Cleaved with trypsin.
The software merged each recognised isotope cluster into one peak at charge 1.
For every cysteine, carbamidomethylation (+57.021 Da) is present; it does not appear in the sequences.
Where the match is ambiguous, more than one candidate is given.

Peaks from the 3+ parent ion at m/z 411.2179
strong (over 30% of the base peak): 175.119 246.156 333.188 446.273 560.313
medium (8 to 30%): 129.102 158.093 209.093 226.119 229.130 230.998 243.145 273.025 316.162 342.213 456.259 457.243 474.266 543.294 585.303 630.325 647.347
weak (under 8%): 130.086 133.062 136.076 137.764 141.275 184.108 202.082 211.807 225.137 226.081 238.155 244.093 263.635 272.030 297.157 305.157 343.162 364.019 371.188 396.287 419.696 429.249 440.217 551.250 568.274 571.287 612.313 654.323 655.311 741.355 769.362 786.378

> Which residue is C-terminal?
That is arginine (R).

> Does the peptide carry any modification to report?
No.

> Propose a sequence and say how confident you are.
NKVDQSNLSAR - very high

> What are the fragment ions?
  333.188 y3
  446.273 y4
  560.313 y5
  246.156 y2
  175.119 y1
  543.294 y5-NH3
  342.213 b3
  457.243 b4
  630.325 y6-NH3
  243.145 b2
  647.347 y6
  226.119 b2-NH3
  585.303 b5
  158.093 y1-NH3
  229.130 y2-NH3
  316.162 y3-NH3
  786.378 b7
  202.082 internal SN
  654.323 b6-H2O
  568.274 b5-NH3
  440.217 b4-NH3
  655.311 b6-NH3
  429.249 y4-NH3
  343.162 internal VDQ
  244.093 internal DQ
  225.137 b2-H2O

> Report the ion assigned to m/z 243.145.
That peak, m/z 243.145, is b2: the first 2 residues (NK), charge 1+.

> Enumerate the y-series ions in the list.
y1, y2, y3, y4, y5 and y6.